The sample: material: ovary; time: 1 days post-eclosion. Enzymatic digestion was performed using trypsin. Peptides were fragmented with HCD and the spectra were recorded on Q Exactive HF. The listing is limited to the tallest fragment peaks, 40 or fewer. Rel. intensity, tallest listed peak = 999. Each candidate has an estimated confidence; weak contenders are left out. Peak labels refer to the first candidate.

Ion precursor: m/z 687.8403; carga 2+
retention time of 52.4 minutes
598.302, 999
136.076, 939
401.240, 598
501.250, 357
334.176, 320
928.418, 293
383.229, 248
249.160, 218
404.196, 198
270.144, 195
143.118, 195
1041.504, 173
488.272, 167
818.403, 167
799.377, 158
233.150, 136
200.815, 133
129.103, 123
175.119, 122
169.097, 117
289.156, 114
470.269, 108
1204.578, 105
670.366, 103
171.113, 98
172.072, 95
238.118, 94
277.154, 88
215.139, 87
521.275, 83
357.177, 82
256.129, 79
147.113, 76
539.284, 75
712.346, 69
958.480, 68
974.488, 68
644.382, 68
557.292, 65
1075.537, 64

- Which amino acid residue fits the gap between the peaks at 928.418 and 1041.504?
  The gap comes to 113.086. The residue that fits is leucine or isoleucine (L/I), residue mass 113.084.

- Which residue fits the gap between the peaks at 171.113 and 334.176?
  Measured gap 163.063 versus residue mass 163.063: a match to tyrosine (Y).

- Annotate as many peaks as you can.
  147.113 y1 +K, 404.196 y3 +PC(+57.02), 501.250 y4 +P, 598.302 y5 +P, 712.346 y6 +N, 799.377 y7 +S, 928.418 y8 +E, 1041.504 y9 +I, 1204.578 y10 +Y, 171.113 b2 +GL, 334.176 b3 +Y, 129.103 y1-H2O, 143.118 a2, 249.160 internal LY-CO, 277.154 internal LY, 136.076 imm. Y

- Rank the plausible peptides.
  1) GLYIESNPPPC(+57.02)K (prob. 99%)

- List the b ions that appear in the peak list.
  b2 and b3.

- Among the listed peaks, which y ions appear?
  y1, y3, y4, y5, y6, y7, y8, y9 and y10.

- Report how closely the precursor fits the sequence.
  We calculate m/z 687.8397, so the error is +0.8 ppm.